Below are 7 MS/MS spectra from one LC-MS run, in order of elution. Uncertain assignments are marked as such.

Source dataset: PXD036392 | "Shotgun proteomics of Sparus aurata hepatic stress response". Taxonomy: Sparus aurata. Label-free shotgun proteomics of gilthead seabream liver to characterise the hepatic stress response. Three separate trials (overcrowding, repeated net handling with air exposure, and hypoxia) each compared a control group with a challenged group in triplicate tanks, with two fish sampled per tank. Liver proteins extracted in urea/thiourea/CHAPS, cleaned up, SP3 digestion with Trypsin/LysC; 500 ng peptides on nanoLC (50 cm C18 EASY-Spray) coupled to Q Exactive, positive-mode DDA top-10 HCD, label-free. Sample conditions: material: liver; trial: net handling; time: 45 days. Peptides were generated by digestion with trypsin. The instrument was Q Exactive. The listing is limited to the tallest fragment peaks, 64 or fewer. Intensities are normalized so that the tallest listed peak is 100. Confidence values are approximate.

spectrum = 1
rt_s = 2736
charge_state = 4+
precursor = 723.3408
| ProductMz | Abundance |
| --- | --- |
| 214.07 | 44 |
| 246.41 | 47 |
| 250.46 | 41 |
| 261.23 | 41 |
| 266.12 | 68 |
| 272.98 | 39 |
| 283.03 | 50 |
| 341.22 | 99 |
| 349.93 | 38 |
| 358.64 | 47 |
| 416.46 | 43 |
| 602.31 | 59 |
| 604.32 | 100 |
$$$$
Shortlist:
#1 HQPAAVPEPPQKDEDEEEYVSSSPPK (prob. 60%)
#2 anything else (prob. 40%)
Interpreted peaks: {"341.22": "y3", "602.31": "y6", "266.12": "b2", "604.32": "b6"}

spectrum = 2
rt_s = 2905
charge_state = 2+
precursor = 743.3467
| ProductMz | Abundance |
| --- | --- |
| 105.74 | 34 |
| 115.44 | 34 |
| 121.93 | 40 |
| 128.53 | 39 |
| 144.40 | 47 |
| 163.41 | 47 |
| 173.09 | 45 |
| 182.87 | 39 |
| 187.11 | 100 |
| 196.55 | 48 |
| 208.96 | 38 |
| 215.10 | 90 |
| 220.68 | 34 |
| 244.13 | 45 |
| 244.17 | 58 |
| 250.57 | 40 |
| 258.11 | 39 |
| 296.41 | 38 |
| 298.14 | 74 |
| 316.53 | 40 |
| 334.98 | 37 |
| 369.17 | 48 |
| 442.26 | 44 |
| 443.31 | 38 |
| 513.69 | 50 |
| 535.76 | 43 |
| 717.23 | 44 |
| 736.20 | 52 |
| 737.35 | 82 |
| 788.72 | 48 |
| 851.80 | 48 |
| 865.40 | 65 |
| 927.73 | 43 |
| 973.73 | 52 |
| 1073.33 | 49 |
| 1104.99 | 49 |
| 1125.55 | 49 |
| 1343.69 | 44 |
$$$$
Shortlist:
#1 DVTAAYQYSENPK (prob. 90%)
Cleavages seen: 4 of 12
Interpreted peaks: {"244.17": "y2", "737.35": "y6", "369.17": "y6^2+", "865.40": "y7", "215.10": "b2", "298.14": "b3-H2O", "187.11": "a2", "244.13": "TAA internal"}

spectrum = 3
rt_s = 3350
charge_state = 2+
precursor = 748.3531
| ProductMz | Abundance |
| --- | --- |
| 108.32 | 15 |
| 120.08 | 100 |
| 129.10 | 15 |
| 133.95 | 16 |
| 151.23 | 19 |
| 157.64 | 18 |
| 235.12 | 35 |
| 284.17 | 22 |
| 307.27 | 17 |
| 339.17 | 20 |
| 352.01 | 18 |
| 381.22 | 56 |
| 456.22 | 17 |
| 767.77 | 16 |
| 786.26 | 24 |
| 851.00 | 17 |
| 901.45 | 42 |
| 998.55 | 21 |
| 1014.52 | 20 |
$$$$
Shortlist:
#1 SSFC[Carbamidomethyl]LSNGVYPHK (prob. 90%)
Cleavages seen: 4 of 12
Interpreted peaks: {"284.17": "y2", "381.22": "y3", "901.45": "y8", "1014.52": "y9", "129.10": "y1-H2O", "235.12": "PH internal", "120.08": "F immonium"}

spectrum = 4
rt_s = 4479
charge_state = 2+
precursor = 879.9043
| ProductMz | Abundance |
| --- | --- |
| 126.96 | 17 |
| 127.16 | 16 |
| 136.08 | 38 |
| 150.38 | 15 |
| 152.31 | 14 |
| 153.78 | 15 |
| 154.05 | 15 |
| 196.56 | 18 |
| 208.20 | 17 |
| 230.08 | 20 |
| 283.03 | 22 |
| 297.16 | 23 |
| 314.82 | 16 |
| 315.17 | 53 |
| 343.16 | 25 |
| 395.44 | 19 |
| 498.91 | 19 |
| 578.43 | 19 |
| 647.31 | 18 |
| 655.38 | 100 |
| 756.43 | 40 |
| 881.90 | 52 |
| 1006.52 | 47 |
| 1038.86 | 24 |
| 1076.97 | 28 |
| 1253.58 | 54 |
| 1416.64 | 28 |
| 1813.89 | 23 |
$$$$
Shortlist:
#1 GDGLYSC[Carbamidomethyl]SYTPNSPLK (prob. 90%)
Cleavages seen: 6 of 15
Interpreted peaks: {"655.38": "y6", "756.43": "y7", "1006.52": "y9", "1253.58": "y11", "1416.64": "y12", "230.08": "b3", "343.16": "b4", "315.17": "a4", "136.08": "Y immonium"}

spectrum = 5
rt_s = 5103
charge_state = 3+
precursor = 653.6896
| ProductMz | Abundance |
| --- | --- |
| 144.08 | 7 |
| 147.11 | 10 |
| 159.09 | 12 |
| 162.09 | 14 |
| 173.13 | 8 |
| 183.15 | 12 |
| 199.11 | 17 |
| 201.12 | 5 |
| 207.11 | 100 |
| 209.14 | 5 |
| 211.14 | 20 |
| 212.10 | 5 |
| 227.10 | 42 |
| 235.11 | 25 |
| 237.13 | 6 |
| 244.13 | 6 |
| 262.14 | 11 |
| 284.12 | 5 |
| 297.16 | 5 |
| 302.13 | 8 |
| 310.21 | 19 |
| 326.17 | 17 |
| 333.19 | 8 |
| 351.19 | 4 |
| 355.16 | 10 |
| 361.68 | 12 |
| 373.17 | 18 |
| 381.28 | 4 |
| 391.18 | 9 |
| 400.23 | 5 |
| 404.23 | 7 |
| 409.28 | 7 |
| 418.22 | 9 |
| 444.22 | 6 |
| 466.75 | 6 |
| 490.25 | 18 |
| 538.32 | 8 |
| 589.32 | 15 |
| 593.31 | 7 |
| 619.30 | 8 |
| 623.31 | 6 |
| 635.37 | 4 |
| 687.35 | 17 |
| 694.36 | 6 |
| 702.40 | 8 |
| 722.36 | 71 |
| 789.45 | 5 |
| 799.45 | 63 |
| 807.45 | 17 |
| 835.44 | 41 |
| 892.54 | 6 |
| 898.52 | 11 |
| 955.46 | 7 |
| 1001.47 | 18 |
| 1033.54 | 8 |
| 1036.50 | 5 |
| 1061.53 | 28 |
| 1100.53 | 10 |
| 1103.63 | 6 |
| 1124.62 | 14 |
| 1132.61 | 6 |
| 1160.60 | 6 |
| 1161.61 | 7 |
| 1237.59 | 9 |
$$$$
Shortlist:
#1 GHRIEEIPEVPLVVEDK (prob. 99%)
Cleavages seen: 13 of 16
Interpreted peaks: {"147.11": "y1", "262.14": "y2", "391.18": "y3", "490.25": "y4", "589.32": "y5", "702.40": "y6", "799.45": "y7", "400.23": "y7^2+", "898.52": "y8", "1124.62": "y10", "351.19": "b3", "593.31": "b5", "297.16": "b5^2+", "722.36": "b6", "361.68": "b6^2+", "835.44": "b7", "418.22": "b7^2+", "466.75": "b8^2+", "1061.53": "b9", "1160.60": "b10", "244.13": "y2-H2O", "373.17": "y3-H2O", "694.36": "a6", "807.45": "a7", "1033.54": "a9", "1132.61": "a10", "183.15": "IP-CO internal", "199.11": "PE-CO internal", "211.14": "IP internal", "227.10": "PE internal", "310.21": "VPL internal", "326.17": "PEV internal", "409.28": "VPLV internal", "538.32": "PLVVE internal", "635.37": "PEVPLV internal", "1161.61": "b10 13C"}
Looks chimeric with: SFATEAIHVGQEPEQWK (3+), giving b2 235.11, y2 333.19, y5 687.35, y8 1001.47, y9 1100.53, y10 1237.59

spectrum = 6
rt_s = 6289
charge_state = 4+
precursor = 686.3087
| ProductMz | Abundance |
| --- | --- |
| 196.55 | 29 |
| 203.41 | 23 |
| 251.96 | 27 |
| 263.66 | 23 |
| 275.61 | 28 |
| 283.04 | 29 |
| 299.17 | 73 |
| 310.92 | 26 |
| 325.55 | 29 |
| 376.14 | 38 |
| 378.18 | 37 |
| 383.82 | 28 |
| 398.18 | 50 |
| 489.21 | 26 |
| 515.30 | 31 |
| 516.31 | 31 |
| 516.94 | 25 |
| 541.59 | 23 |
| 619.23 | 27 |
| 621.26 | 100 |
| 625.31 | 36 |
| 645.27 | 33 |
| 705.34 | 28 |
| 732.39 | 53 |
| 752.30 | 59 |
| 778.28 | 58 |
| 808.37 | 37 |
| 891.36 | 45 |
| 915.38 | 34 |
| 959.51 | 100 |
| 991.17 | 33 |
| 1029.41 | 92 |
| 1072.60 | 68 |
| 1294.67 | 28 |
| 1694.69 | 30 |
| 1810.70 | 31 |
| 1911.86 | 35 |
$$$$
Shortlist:
#1 KC[Carbamidomethyl]DEMGGIPYHINVVNYMNEC[Carbamidomethyl]AK (prob. 90%)
Cleavages seen: 7 of 22
Interpreted peaks: {"378.18": "y3", "621.26": "y5", "752.30": "y6", "915.38": "y7", "1029.41": "y8", "778.28": "b7", "891.36": "b8", "489.21": "y4-H2O", "398.18": "PYH internal", "625.31": "PYHIN internal"}
Looks chimeric with: GLQINLSEALQGK (2+), giving b3 299.17, y5 516.31, y7 732.39, y9 959.51, y10 1072.60

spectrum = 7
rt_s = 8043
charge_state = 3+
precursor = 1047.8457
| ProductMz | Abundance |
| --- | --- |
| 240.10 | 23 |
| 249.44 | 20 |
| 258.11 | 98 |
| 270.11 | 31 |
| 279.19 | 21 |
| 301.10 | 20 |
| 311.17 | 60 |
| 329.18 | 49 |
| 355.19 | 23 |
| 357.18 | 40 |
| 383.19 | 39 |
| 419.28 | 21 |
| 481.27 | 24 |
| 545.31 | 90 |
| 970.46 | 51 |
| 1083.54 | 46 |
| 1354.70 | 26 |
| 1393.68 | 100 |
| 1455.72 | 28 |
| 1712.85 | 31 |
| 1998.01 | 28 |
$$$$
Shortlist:
#1 EAGVPDGLFC[Carbamidomethyl]VVQGGAETGTLLC[Carbamidomethyl]QHPMVAK (prob. 90%)
Cleavages seen: 7 of 29
Interpreted peaks: {"545.31": "y5", "970.46": "y8", "1083.54": "y9", "1354.70": "y12", "1712.85": "y16", "258.11": "b3", "357.18": "b4", "240.10": "b3-H2O", "329.18": "a4", "270.11": "PDG internal", "383.19": "PDGL internal"}